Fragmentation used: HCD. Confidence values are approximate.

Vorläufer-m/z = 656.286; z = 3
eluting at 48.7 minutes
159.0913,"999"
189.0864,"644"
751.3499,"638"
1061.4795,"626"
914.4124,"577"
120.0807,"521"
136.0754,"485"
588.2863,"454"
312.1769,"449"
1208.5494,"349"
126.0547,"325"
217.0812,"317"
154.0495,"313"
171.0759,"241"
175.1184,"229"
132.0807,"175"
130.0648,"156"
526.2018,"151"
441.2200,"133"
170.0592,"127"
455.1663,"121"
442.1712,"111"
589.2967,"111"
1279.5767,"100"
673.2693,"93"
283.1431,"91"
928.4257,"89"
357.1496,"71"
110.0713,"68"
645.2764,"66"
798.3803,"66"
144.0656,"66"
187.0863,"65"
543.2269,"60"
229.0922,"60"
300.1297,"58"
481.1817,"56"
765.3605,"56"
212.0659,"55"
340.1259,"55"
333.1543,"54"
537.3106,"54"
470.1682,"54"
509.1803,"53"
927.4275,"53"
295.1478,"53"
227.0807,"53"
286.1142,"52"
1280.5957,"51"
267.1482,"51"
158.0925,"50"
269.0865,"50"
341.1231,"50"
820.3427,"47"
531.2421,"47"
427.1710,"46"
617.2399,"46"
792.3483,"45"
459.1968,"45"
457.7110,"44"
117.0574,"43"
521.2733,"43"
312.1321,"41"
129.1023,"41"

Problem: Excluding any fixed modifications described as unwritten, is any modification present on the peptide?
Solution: Negative.

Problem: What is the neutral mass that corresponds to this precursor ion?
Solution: By the relation M = (m/z − 1.00728) × 3, M is 1965.836 Da.

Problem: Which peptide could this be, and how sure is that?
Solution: SEWGNNAFFYYFEHR (0.99)

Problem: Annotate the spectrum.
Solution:
y(1) +R 175.1184
y(2) +H 312.1769
y(3) +E 441.2200
y(4) +F 588.2863
y(5) +Y 751.3499
y(6) +Y 914.4124
y(6)^2 457.7110
y(7) +F 1061.4795
y(7)^2 531.2421
y(8) +F 1208.5494
y(9) +A 1279.5767
b(2) +SE 217.0812
y(1)-NH3 158.0925
y(2)-NH3 295.1478
b(4)-H2O 442.1712
a(2) 189.0864
NN internal 229.0922
GNN internal 286.1142
NNA internal 300.1297
NAF internal 333.1543
GNNA internal 357.1496
imm H 110.0713
imm F 120.0807
imm Y 136.0754
imm W 159.0913